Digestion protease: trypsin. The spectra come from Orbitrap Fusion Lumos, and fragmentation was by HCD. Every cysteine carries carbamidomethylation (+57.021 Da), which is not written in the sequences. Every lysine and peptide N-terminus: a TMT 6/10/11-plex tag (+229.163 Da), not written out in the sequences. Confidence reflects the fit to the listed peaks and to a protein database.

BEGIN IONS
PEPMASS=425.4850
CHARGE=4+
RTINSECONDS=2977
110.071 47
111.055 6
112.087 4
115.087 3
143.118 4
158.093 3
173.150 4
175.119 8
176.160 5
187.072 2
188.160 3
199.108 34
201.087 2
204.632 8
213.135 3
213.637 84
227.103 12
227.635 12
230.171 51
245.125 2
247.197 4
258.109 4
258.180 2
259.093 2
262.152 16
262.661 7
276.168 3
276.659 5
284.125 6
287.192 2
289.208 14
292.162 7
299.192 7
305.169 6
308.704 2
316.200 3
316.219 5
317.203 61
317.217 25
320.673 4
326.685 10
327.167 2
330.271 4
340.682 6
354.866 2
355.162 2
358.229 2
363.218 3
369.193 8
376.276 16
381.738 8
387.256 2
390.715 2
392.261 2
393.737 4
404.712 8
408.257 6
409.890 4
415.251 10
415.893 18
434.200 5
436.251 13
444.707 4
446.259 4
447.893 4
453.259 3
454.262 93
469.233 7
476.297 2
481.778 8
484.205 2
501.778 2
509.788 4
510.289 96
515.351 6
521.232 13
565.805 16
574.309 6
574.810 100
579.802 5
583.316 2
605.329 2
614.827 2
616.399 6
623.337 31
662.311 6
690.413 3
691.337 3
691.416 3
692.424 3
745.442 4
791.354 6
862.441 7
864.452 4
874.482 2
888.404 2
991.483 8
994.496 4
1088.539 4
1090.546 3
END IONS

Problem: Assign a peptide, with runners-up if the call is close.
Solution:
1. SHPEGAEETRK - 99%

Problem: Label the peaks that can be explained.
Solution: 376.276 is y1 | 317.217 is y3(2+) | 381.738 is y4(2+) | 446.259 is y5(2+) | 481.778 is y6(2+) | 510.289 is y7(2+) | 574.810 is y8(2+) | 623.337 is y9(2+) | 415.893 is y9(3+) | 317.203 is b1 | 454.262 is b2 | 227.635 is b2(2+) | 340.682 is b4(2+) | 369.193 is b5(2+) | 404.712 is b6(2+) | 469.233 is b7(2+) | 515.351 is y2-17 | 258.180 is y2-17(2+) | 616.399 is y3-17 | 308.704 is y3-17(2+) | 745.442 is y4-17 | 874.482 is y5-17 | 501.778 is y7-17(2+) | 565.805 is y8-18(2+) | 614.827 is y9-17(2+) | 436.251 is b2-18 | 289.208 is a1 | 187.072 is int EG | 199.108 is int PE-28 | 201.087 is int AE | 227.103 is int PE | 258.109 is int EGA | 259.093 is int EE | 284.125 is int PEG | 355.162 is int PEGA | 484.205 is int PEGAE | 110.071 is imm. H | 112.087 is imm. R-17 | 230.171 is intact tag

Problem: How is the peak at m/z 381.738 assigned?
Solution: It is y4(2+) at m/z 381.738: the last 4 residues (ETRK), charge 2+.

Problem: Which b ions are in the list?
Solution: b1, b2, b4, b5, b6 and b7.

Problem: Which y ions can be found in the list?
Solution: y1, y3, y4, y5, y6, y7, y8 and y9.